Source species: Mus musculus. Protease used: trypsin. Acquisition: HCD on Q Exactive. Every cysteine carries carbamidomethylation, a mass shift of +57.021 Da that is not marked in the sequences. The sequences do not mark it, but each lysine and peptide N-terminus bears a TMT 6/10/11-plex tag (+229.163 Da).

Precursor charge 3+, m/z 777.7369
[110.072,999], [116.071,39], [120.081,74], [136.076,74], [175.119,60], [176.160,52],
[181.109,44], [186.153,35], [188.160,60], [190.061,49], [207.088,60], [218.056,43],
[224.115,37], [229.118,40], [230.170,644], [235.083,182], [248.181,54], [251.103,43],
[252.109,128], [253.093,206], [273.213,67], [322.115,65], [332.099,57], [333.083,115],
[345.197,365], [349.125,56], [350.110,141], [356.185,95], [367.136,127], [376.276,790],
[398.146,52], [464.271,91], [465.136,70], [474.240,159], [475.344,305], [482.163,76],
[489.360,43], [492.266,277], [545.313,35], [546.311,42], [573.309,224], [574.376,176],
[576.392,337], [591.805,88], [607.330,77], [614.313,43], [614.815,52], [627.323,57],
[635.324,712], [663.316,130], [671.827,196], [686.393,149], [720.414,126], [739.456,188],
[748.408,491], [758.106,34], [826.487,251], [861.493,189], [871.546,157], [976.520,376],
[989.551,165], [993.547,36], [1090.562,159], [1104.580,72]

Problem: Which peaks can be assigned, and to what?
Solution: 110.072 is Imm-H; 120.081 is Imm-F; 136.076 is Imm-Y; 224.115 is internal NH-CO; 229.118 is internal ID; 230.170 is intact tag; 251.103 is internal YS; 252.109 is internal NH; 253.093 is internal HD; 345.197 is b1; 367.136 is internal DNH; 376.276 is y1; 464.271 is a2; 475.344 is y2; 482.163 is internal DNHD; 492.266 is b2; 576.392 is y3; 607.330 is a3; 614.313 is b8++; 614.815 is b8++ 13C; 635.324 is b3; 663.316 is b9-NH3++; 671.827 is b9++; 720.414 is a4; 739.456 is y4; 748.408 is b4; 826.487 is y5; 861.493 is b5; 976.520 is b6; 989.551 is y6; 1090.562 is b7; 1104.580 is y7

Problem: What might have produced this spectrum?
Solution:
1. DFE[Methyl]IIDNHDYSYTVK (confidence 90%)